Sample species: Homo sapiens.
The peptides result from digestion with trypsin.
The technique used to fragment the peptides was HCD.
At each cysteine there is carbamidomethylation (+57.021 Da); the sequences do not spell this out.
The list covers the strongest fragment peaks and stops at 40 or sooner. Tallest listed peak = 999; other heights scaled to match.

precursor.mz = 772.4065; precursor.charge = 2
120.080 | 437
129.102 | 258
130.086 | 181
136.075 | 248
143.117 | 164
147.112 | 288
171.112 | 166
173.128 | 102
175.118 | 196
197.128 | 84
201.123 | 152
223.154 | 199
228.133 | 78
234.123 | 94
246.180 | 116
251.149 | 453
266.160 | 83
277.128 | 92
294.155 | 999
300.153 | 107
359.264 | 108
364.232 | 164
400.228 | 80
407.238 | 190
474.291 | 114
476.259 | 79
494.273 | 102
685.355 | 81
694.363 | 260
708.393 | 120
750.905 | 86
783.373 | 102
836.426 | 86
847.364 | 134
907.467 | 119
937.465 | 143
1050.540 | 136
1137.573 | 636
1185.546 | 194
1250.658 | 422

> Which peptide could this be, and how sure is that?
[Carbamyl]-LHLSLNDAYDLVK, probability 99%

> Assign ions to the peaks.
294.155  b2
1137.573  y10
251.149  int HL
1250.658  y11
147.112  y1
694.363  y12^2+
129.102  a1
136.075  immonium Y
223.154  int HL-CO
1185.546  b10
407.238  b3
130.086  y1-NH3
201.123  int LS
937.465  y8
1050.540  y9
708.393  y6
907.467  b8
246.180  y2
474.291  y4
359.264  y3
173.128  int LS-CO
494.273  b4
836.426  b7
266.160  a2
685.355  y12-H2O^2+
476.259  b4-H2O
228.133  int LN

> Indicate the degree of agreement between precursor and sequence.
The computed m/z is 772.4094; the error is therefore -3.7 ppm.

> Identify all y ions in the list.
y1, y2, y3, y4, y6, y8, y9, y10, y11 and y12.

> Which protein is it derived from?
Dual specificity protein phosphatase 9 (DUSP9, Q99956), residues 309 to 321.

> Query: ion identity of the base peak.
At m/z 294.155: b2, corresponding to the first 2 residues (LH), charge 1+.